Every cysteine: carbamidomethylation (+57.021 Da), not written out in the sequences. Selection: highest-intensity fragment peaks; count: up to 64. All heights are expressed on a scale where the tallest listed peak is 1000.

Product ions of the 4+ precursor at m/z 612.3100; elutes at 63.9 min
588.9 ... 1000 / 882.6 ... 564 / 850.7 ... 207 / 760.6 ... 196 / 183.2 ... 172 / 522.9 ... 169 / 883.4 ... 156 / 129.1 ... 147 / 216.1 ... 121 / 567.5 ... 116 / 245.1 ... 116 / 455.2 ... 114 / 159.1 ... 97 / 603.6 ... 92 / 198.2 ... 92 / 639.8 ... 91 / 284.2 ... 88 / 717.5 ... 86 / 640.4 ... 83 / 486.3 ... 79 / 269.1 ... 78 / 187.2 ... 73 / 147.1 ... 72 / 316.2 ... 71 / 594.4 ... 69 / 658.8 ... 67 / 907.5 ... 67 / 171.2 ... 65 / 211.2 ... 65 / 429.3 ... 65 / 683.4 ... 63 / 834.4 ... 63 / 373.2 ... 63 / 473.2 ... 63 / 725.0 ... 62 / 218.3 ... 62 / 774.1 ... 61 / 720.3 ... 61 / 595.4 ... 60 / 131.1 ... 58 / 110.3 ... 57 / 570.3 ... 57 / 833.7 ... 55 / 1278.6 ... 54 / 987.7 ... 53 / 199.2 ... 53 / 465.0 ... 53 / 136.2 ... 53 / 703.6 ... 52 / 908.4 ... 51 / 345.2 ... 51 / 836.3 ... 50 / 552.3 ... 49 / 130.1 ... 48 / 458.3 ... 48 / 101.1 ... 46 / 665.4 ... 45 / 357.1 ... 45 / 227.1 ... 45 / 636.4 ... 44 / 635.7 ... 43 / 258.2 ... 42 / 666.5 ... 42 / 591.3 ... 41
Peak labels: 588.9 (y16^3+), 882.6 (y16^2+), 760.6 (y14^2+), 522.9 (y9^2+), 129.1 (b2), 216.1 (b3), 455.2 (b6-H2O), 198.2 (b3-H2O), 639.8 (y11^2+), 269.1 (b4-H2O), 147.1 (y1), 907.5 (y8), 683.4 (b8), 473.2 (b6), 725.0 (y13^2+), 218.3 (y2), 720.3 (y6-NH3), 570.3 (b7), 1278.6 (y11), 987.7 (y18^2+), 136.2 (Y immonium), 836.3 (y7), 552.3 (b7-H2O), 101.1 (a2), 665.4 (b8-H2O)
Match: GASAGEPIPM[+15.9949]AGIPHHAVENYLAK (prob. 99%)
Theoretical neutral mass: 2445.2111 Da | Precursor error: -0.1 ppm | Intensity explained: 55% | Bonds covered: 13 of 23 | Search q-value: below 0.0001 | Precursor neutral mass: 2445.211 Da

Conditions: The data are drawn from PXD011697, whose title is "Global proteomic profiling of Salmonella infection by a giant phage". Organism of origin: Salmonella phage SPN3US. The sample: material: cells; medium: M9CA medium with glucose. The proteins were cleaved with trypsin. Run on Orbitrap Fusion Lumos. The fragment scans are low resolution (about ±0.5 m/z).